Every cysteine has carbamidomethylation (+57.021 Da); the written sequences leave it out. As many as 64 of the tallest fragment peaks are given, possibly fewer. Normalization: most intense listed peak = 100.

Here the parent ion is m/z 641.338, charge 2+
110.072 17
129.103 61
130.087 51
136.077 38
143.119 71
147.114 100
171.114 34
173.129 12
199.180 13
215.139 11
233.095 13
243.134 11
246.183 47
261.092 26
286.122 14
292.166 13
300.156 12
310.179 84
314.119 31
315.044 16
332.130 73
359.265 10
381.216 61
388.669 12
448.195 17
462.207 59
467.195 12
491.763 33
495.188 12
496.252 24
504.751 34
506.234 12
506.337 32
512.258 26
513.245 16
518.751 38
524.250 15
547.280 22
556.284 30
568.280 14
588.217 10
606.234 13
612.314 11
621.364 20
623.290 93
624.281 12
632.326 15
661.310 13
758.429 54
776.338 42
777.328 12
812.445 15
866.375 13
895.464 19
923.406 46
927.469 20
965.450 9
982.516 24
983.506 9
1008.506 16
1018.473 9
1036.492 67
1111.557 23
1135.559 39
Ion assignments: 110.072 (imm(H)), 129.103 (y(1)-H2O), 130.087 (y(1)-NH3), 143.119 (a(2)), 147.114 (y(1)), 171.114 (b(2)), 215.139 (internal IE-CO), 243.134 (internal IE), 246.183 (y(2)), 300.156 (b(3)), 359.265 (y(3)), 388.669 (b(7)(2+)), 462.207 (b(8)(2+)), 491.763 (y(8)(2+)), 496.252 (a(5)), 506.234 (b(5)-H2O), 506.337 (y(4)), 513.245 (internal HDFL), 518.751 (b(9)(2+)), 524.250 (b(5)), 547.280 (y(9)-H2O(2+)), 556.284 (y(9)(2+)), 568.280 (b(10)(2+)), 621.364 (y(5)), 632.326 (precursor-H2O(2+)), 661.310 (b(6)), 758.429 (y(6)), 776.338 (b(7)), 923.406 (b(8)), 982.516 (y(8)), 1018.473 (b(9)-H2O), 1036.492 (b(9)), 1111.557 (y(9)), 1135.559 (b(10))
Match: GIESHHDFLVK
Confidence in the match: almost certain, 99%
Modified residues: none
Formula: C58H88N16O17
Monoisotopic mass: 1280.6513 Da
Explained intensity: 59%
Bonds covered: 8 of 10
Protein match: Armadillo repeat-containing X-linked protein 3 (ARMCX3, Q9UH62)
Order not shown by the fragments: G1-I2, S4-H5

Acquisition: Sampled organism(s): Homo sapiens. The technique used to fragment the peptides was HCD.